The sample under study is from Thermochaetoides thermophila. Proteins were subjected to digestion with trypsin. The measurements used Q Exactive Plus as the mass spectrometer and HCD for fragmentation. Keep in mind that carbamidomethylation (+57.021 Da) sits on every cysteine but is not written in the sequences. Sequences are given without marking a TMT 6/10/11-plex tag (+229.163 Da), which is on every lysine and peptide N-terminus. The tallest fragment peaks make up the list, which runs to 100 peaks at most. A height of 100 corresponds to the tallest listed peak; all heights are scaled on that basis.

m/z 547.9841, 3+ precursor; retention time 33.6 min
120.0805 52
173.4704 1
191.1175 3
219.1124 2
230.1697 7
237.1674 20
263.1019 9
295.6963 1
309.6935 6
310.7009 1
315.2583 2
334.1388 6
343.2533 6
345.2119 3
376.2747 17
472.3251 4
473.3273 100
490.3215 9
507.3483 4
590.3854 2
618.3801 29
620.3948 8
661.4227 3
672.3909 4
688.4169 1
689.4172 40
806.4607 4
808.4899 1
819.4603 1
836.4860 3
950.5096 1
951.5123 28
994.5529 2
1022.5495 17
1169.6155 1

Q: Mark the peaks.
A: 120.08 imm. F, 191.12 AF-CO internal, 219.11 AF internal, 230.17 tag ion, 237.17 y2^2, 263.10 FD internal, 310.70 y3^2, 315.26 a1, 334.14 AFD internal, 343.25 b1, 376.27 y1, 473.33 y2, 490.32 b2, 590.39 a3, 618.38 b3, 620.39 y3, 661.42 a4, 672.39 b4-NH3, 689.42 b4, 806.46 y5, 808.49 a5, 819.46 b5-NH3, 836.49 b5, 951.51 b6, 994.55 a7, 1022.55 b7, 1169.62 b8

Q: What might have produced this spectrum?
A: IFQAFDAFPK - 0.99